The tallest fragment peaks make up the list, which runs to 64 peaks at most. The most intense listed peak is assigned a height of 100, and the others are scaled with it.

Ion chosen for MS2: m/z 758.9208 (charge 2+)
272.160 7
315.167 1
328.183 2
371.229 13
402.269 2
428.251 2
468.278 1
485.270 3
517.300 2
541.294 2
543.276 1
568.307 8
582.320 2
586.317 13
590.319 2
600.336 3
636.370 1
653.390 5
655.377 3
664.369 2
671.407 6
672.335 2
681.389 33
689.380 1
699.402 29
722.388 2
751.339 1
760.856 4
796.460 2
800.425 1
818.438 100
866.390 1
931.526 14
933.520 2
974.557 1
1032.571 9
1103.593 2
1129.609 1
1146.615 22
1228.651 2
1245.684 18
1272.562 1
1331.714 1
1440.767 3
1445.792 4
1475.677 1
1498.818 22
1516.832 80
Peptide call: AK(+72.02)VNTIPGFDGVVK
Match probability: 75%
Precursor neutral mass: 1515.827 Da
Peak identities: y(4) at 402.269 | y(5) at 517.300 | y(6) at 664.369 | y(8) at 818.438 | y(9) at 931.526 | y(10) at 1032.571 | y(11) at 1146.615 | y(12) at 1245.684 | y(13) at 1445.792 | b(2) at 272.160 | b(3) at 371.229 | b(4) at 485.270 | b(5) at 586.317 | b(6) at 699.402 | b(7) at 796.460 | y(8)-18 at 800.425 | y(12)-17 at 1228.651 | b(5)-18 at 568.307 | b(6)-18 at 681.389 | a(6) at 671.407 | p at 1516.832 | internal VNT at 315.167 | internal VNTI at 428.251

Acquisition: The sample material stems from Mus musculus. Experimental condition: material: kidney. Digestion enzyme: trypsin. Which instrument? timsTOF Pro. Note that fragments of known charge are reported as if singly charged.